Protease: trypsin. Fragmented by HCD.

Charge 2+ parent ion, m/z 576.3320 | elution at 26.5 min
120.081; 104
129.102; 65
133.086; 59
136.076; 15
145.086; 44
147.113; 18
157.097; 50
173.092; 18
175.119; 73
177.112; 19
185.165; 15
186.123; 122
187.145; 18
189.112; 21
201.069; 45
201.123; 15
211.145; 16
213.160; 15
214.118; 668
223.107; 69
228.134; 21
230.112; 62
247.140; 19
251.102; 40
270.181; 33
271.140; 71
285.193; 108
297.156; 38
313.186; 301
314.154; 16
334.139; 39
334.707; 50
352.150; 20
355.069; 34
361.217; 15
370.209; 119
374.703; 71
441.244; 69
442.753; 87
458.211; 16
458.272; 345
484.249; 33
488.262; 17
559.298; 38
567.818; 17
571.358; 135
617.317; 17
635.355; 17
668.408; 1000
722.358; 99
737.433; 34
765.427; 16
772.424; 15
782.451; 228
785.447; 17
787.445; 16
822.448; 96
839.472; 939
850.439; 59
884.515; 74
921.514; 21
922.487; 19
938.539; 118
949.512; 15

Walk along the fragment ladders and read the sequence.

Precursor m/z 576.3320, charge 2+, neutral mass 1150.649 Da.

Reading from the C-terminal end, the y series starts at water plus a proton (19.018):
y1 175.119: +156.101 = R
y? 361.217: +186.098 = tentatively W, or S + V, order unknown
y? 458.272: +97.055 = P
y? 571.358: +113.086 = L/I
y? 668.408: +97.050 = P
y? 782.451: +114.043 = N
y? 839.472: +57.021 = G
y? 938.539: +99.067 = V
How far from the last y ion to MH+? 213.12 = tentatively G + R, or N + V, order unknown

The b ions, taken from the N-terminus, build up from a proton (1.007):
b2 214.118: +213.111 = tentatively G + R, or N + V, order unknown
b3 313.186: +99.068 = V
b4 370.209: +57.023 = G
b5 484.249: +114.040 = N

The steps fix [213.111]VGNPLP[186.098]R, where a mass stands for residues that they leave open. Mass does not tell L from I, so L stands for either.

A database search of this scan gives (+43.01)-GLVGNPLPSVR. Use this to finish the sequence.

- (+43.01)-GL: calculated 213.111, observed 213.111
- SV: calculated 186.100, observed 186.098
The peptide's calculated mass is 1150.646 Da.

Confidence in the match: 99%
Ion assignments:
129.102: VG-CO internal
157.097: VG internal
175.119: y1
185.165: LV-CO internal
186.123: a2
211.145: PL internal
213.160: LV internal
214.118: b2
270.181: LVG internal
271.140: VGN internal
285.193: a3
313.186: b3
334.707: y6(2+)
361.217: y3
370.209: b4
441.244: y4-NH3
458.272: y4
484.249: b5
567.818: parent-NH3(2+)
571.358: y5
668.408: y6
765.427: y7-NH3
782.451: y7
822.448: y8-NH3
839.472: y8
921.514: y9-NH3
938.539: y9